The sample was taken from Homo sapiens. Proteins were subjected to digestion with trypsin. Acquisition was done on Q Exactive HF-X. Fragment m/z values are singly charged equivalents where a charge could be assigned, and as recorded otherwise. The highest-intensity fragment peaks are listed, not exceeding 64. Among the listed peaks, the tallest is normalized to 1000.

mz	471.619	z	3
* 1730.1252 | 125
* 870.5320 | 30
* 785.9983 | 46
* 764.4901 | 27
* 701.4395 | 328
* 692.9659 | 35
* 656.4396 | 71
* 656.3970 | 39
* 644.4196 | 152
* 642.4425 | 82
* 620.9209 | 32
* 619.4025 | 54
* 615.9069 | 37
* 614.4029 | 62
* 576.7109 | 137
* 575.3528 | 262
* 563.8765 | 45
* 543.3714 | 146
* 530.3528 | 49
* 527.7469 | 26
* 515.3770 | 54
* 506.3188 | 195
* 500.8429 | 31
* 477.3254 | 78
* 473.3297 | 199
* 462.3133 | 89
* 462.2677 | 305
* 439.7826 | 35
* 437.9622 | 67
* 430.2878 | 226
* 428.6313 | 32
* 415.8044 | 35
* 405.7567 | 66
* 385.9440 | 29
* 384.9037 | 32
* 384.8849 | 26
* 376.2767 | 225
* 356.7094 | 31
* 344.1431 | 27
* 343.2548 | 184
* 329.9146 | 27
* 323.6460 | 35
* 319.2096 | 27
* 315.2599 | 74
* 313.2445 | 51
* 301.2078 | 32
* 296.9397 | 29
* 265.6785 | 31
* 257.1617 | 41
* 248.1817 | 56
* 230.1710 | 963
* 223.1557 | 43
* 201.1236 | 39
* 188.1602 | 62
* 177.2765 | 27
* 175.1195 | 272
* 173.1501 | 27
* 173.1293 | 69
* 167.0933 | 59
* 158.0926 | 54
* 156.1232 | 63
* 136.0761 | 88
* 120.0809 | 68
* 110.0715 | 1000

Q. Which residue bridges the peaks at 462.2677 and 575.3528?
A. The residue matching the gap of 113.0851 is leucine or isoleucine (L/I), residue mass 113.0841.

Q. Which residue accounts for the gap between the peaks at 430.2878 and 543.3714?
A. Observed difference: 113.0836. Matching residue: leucine or isoleucine (L/I). Residue mass: 113.0841.

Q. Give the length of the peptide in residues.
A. 11 residues in total.

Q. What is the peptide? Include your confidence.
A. [TMT6plex]-LSLTGHISTVR (confidence 99%)

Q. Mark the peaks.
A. imm(H) (110.0715); y1-NH3 (158.0926); int. SL-CO (173.1293); y1 (175.1195); int. SL (201.1236); whole tag (230.1710); y2-NH3 (257.1617); a1 (315.2599); b1 (343.2548); y6 2+ (356.7094); b2 (430.2878); y4 (462.2677); a3 (515.3770); b3 (543.3714); y5 (575.3528); b4 (644.4196); b5 (701.4395)

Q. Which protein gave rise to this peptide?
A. Pleiotropic regulator 1 (PLRG1, O43660), residues 240 to 250.

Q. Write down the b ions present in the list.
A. b1, b2, b3, b4 and b5.

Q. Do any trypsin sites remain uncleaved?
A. None.